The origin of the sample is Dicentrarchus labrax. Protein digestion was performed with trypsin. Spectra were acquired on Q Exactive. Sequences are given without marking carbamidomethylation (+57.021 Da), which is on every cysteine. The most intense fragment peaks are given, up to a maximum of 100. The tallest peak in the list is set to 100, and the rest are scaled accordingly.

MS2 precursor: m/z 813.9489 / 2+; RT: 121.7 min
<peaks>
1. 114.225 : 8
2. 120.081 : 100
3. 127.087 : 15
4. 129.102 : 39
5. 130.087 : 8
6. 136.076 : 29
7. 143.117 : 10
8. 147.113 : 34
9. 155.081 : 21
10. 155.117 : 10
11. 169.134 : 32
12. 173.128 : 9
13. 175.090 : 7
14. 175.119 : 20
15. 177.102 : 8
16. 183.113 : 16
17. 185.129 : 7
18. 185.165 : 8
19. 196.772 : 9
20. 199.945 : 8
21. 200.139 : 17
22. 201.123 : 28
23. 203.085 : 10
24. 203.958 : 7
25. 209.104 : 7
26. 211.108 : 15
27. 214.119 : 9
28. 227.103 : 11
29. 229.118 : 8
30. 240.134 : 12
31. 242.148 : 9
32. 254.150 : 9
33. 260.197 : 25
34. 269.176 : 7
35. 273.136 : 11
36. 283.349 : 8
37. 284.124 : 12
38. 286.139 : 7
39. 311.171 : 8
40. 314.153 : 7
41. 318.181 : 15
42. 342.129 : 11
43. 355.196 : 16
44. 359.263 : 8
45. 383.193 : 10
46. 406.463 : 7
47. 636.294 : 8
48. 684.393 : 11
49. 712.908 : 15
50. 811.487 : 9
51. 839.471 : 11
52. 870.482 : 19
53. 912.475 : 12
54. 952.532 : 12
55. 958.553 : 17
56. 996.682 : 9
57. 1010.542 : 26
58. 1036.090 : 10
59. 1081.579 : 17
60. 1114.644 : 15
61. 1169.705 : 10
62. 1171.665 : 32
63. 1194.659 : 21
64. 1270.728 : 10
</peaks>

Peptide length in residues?
Residues: 16.

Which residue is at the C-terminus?
Lysine, symbol K.

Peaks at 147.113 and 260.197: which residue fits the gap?
Delta = 113.084; match: leucine or isoleucine (L/I) (residue mass 113.084).

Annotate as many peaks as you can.
immonium F (120.081), y1-18 (129.102), y1-17 (130.087), y1 (147.113), a2 (175.090), b2 (203.085), internal-VGG (214.119), internal-GPV (254.150), y2 (260.197), internal-GPVG (311.171), y3 (359.263), y13^2+ (684.393), y14^2+ (712.908), y7 (811.487), y8 (958.553), y10 (1114.644), y11 (1171.665), y12 (1270.728)

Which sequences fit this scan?
- AMGPVGGVFHLAMVLK 0.99

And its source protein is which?
Fatty acid synthase (A0A8C4H7B7), residues 1992 to 2007 (shared; other genes: 5).

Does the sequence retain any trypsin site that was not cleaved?
No missed cleavages.

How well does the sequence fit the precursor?
The m/z should be 813.9466 in theory, so the error is +2.9 ppm.

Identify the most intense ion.
m/z 120.081 is labelled immonium F, which refers to the immonium ion of phenylalanine.